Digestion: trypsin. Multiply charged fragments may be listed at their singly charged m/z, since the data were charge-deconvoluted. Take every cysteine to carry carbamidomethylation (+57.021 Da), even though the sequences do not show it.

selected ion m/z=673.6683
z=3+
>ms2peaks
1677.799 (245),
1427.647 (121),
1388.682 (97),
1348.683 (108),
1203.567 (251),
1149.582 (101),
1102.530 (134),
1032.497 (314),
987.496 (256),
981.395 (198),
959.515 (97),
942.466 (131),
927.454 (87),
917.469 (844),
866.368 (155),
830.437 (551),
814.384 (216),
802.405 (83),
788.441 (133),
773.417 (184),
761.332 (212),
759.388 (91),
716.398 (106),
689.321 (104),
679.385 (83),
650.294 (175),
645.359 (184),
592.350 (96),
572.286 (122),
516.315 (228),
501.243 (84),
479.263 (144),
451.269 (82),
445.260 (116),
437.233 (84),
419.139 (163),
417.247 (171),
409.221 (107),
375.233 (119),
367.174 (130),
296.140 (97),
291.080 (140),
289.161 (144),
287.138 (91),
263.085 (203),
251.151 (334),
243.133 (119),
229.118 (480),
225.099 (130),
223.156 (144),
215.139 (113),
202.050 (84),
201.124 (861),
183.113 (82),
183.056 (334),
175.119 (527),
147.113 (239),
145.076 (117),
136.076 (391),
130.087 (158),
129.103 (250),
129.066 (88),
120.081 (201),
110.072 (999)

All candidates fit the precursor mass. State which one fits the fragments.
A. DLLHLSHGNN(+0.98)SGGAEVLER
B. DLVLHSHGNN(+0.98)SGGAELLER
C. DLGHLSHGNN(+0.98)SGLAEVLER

Answer: A
The b and y ion matches total 19 for A, 4 for B and 6 for C.

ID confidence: high
Assigned peaks: imm H at 110.07, internal GA at 129.07, y1 at 175.12, a2 at 201.12, internal LE-CO at 215.14, internal LH-CO at 223.16, internal SH at 225.10, b2 at 229.12, internal LE at 243.13, internal LH at 251.15, y2-NH3 at 287.14, y3 at 417.25, b8^2 at 437.23, a4 at 451.27, b4 at 479.26, y4 at 516.32, b5 at 592.35, y5 at 645.36, b6 at 679.39, y6 at 716.40, y7 at 773.42, y8 at 830.44, y9 at 917.47, b9 at 987.50, y10 at 1032.50, b10 at 1102.53, y12 at 1203.57, y14 at 1427.65, y16 at 1677.80